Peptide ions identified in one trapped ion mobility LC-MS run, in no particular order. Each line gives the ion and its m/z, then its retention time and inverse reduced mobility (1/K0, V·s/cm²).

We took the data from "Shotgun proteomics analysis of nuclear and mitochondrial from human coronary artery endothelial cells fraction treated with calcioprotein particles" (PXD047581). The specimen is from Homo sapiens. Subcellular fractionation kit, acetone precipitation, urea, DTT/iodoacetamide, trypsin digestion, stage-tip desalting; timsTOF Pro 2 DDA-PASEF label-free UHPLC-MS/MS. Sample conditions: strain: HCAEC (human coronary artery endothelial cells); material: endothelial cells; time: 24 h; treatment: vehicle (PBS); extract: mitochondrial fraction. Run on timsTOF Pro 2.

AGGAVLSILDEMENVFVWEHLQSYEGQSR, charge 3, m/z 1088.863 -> 1/K0 1.089, RT 53.7 min
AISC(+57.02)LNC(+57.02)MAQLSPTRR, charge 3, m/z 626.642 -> 1/K0 0.885, RT 26.7 min
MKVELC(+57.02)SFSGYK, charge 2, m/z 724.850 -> 1/K0 0.988, RT 25.6 min
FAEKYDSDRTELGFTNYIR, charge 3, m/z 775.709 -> 1/K0 0.954, RT 31.0 min
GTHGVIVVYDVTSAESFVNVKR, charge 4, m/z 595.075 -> 1/K0 0.884, RT 38.1 min
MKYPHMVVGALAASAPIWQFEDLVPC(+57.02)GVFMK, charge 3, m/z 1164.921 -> 1/K0 1.135, RT 52.2 min
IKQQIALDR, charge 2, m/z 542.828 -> 1/K0 0.852, RT 11.3 min
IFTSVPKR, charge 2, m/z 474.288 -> 1/K0 0.839, RT 11.4 min
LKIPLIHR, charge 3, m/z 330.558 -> 1/K0 0.697, RT 20.5 min
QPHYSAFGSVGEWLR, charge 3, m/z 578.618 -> 1/K0 0.820, RT 36.9 min
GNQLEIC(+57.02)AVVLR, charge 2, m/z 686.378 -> 1/K0 0.963, RT 37.0 min
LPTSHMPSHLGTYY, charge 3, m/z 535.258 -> 1/K0 0.768, RT 24.9 min
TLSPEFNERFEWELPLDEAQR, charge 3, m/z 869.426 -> 1/K0 0.932, RT 46.0 min
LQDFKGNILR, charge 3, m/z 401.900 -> 1/K0 0.732, RT 20.0 min
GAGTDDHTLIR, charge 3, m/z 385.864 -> 1/K0 0.719, RT 10.4 min
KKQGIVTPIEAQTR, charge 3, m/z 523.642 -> 1/K0 0.778, RT 11.8 min
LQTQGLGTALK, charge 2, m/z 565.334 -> 1/K0 0.885, RT 20.1 min
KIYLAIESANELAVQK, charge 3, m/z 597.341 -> 1/K0 0.895, RT 32.6 min
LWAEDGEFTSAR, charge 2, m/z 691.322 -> 1/K0 0.956, RT 27.0 min
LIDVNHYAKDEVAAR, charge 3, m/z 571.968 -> 1/K0 0.848, RT 19.2 min
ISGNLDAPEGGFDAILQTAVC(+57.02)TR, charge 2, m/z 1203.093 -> 1/K0 1.302, RT 48.4 min
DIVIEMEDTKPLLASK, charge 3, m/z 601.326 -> 1/K0 0.861, RT 38.6 min
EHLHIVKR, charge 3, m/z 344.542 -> 1/K0 0.687, RT 7.3 min
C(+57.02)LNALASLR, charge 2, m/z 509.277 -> 1/K0 0.877, RT 45.1 min
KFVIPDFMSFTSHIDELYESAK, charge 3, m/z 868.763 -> 1/K0 0.987, RT 51.1 min
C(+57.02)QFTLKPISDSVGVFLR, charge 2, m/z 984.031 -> 1/K0 1.156, RT 46.1 min
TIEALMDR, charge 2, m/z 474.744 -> 1/K0 0.791, RT 21.7 min
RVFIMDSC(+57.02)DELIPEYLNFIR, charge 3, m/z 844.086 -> 1/K0 0.945, RT 51.3 min
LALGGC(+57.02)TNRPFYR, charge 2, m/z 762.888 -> 1/K0 1.055, RT 21.2 min
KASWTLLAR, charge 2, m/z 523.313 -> 1/K0 0.868, RT 21.0 min
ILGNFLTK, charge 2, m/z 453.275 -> 1/K0 0.792, RT 29.4 min
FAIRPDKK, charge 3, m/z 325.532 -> 1/K0 0.697, RT 8.5 min
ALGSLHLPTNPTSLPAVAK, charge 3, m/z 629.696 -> 1/K0 0.842, RT 37.7 min
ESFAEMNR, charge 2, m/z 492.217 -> 1/K0 0.811, RT 13.0 min
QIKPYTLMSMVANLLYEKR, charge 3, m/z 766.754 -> 1/K0 1.049, RT 51.2 min
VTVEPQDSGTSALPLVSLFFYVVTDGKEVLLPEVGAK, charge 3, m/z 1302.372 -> 1/K0 1.202, RT 54.6 min
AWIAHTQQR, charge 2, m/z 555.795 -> 1/K0 0.896, RT 8.9 min
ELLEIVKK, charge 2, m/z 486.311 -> 1/K0 0.836, RT 19.9 min
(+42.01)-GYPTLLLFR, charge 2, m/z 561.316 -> 1/K0 0.891, RT 44.4 min
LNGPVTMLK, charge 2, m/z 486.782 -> 1/K0 0.831, RT 24.0 min
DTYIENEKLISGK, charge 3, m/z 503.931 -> 1/K0 0.793, RT 21.4 min
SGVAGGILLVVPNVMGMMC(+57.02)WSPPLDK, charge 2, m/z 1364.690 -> 1/K0 1.368, RT 54.4 min
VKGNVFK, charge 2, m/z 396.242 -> 1/K0 0.744, RT 7.9 min
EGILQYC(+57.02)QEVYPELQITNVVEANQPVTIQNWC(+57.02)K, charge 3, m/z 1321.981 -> 1/K0 1.187, RT 51.3 min
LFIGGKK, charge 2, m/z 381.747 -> 1/K0 0.759, RT 9.4 min
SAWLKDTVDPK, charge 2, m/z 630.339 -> 1/K0 0.962, RT 18.6 min
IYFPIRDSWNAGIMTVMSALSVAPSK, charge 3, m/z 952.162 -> 1/K0 1.027, RT 53.0 min
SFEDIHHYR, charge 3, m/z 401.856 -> 1/K0 0.712, RT 10.3 min
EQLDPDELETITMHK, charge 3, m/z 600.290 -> 1/K0 0.885, RT 33.5 min
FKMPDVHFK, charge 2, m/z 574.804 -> 1/K0 0.880, RT 24.1 min
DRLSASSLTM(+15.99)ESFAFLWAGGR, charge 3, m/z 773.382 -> 1/K0 0.879, RT 49.7 min
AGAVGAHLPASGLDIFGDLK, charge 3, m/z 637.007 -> 1/K0 0.829, RT 44.3 min
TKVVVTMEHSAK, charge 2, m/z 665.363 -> 1/K0 0.982, RT 8.7 min
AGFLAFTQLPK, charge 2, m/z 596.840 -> 1/K0 0.927, RT 42.2 min
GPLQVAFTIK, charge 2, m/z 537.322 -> 1/K0 0.866, RT 36.5 min